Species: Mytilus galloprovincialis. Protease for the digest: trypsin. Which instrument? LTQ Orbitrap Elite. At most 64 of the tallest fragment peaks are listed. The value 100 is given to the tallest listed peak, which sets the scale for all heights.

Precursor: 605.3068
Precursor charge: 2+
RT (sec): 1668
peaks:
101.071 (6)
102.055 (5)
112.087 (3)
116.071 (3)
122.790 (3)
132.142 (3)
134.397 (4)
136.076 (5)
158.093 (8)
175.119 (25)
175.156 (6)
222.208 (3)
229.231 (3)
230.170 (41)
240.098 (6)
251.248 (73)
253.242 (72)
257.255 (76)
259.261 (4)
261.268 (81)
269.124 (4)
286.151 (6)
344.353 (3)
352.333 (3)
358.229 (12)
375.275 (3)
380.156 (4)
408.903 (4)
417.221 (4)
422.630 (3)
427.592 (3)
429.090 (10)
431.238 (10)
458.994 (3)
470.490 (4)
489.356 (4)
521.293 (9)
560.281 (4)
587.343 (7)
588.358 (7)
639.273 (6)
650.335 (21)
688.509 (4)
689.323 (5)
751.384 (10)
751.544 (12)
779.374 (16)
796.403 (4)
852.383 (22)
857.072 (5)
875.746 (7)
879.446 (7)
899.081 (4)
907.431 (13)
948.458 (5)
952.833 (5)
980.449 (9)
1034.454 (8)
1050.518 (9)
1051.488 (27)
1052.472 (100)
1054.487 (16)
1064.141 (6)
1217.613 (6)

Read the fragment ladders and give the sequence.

With a charge of 2+, the precursor at m/z 605.3068 amounts to 1208.599 Da as a neutral molecule.

Take water plus a proton (19.018) as the start and read the y series from the C-terminus:
y1 175.119: +156.101 = R
y3 431.238: +256.119 = possibly Q + Q
y4 560.281: +129.043 = E
y5 689.323: +129.042 = E
y6 852.383: +163.060 = Y
From the end of the y ladder to the whole peptide (MH+): 357.22 = Q with the terminal +229.16

Reading the b ions from the N-terminus, with a proton (1.007) as the start:
b1 358.229: +357.222 = Q with the terminal +229.16
b2 521.293: +163.064 = Y
b3 650.335: +129.042 = E
b4 779.374: +129.039 = E
b5 907.431: +128.057 = Q
From the end of the b ladder to the whole peptide (MH+, less water): 284.16 = a gap consistent with Q + R

From b 907.431, y 175.119 and the neutral mass: 128.06 = Q

Assigned peptide (tmt)-QYEEQQR, theoretical mass 1208.599 Da.

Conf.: 0.99
Fragment assignments:
101.071,Q immonium
102.055,E immonium
112.087,R-NH3 immonium
136.076,Y immonium
158.093,y1-NH3
175.119,y1
230.170,tag ion
286.151,y2-NH3
358.229,b1
431.238,y3
521.293,b2
560.281,y4
650.335,b3
689.323,y5
751.384,a4
779.374,b4
852.383,y6
879.446,a5
907.431,b5